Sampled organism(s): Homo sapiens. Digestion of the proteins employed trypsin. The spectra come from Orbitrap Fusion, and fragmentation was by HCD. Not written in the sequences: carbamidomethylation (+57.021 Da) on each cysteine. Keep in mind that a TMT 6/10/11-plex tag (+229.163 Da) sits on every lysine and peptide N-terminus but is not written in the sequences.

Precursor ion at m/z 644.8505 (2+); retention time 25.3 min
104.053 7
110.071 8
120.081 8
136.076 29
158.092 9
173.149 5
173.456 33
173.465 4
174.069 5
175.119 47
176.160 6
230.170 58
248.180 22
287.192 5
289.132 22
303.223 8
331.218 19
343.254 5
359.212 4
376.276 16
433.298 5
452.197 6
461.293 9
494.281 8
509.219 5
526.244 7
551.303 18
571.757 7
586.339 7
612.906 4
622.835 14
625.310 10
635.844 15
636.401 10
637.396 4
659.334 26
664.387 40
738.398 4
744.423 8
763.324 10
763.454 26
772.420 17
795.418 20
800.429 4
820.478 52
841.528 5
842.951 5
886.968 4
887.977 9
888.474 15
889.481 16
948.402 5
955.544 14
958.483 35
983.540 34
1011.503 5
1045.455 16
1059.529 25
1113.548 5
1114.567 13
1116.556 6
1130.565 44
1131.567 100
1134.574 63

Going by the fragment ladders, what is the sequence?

Neutral mass 1287.686 Da (precursor m/z 644.8505, 2+).

y ladder, starting at 19.018 for water plus a proton, read from the C-terminus:
y1 175.119: +156.101 = R
y? 526.244: +351.125 = a gap (residues unknown)
y? 625.310: +99.066 = V
y? 738.398: +113.088 = L/I
y? 795.418: +57.020 = G
y? 958.483: +163.065 = Y
Last y ion to whole peptide (MH+): 330.21 = T with the terminal +229.16

Take a proton (1.007) as the start and read the b series from the N-terminus:
b1 331.218: +330.211 = T with the terminal +229.16
b2 494.281: +163.063 = Y
b3 551.303: +57.022 = G
b4 664.387: +113.084 = L/I
b5 763.454: +99.067 = V
b6 820.478: +57.024 = G
b7 983.540: +163.062 = Y
From the end of the b ladder to the whole peptide (MH+, less water): 287.14 = a mass that would fit M + R, or T + W

Given the precursor mass, the b ion at 983.540 and the y ion at 175.119 break bonds that are 131.04 apart: M

For the matched peptide, TYGLVGYMR, the calculated mass is 1287.685 Da. Telling L from I takes more than these masses.

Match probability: 99%
Matched peaks:
  104.053 Imm-M
  136.076 Imm-Y
  158.092 y1-NH3
  175.119 y1
  230.170 intact tag
  289.132 y2-NH3
  303.223 a1
  331.218 b1
  452.197 y3-NH3
  494.281 b2
  509.219 y4-NH3
  526.244 y4
  551.303 b3
  625.310 y5
  635.844 prec-H2O++
  664.387 b4
  738.398 y6
  763.454 b5
  795.418 y7
  820.478 b6
  955.544 a7
  958.483 y8
  983.540 b7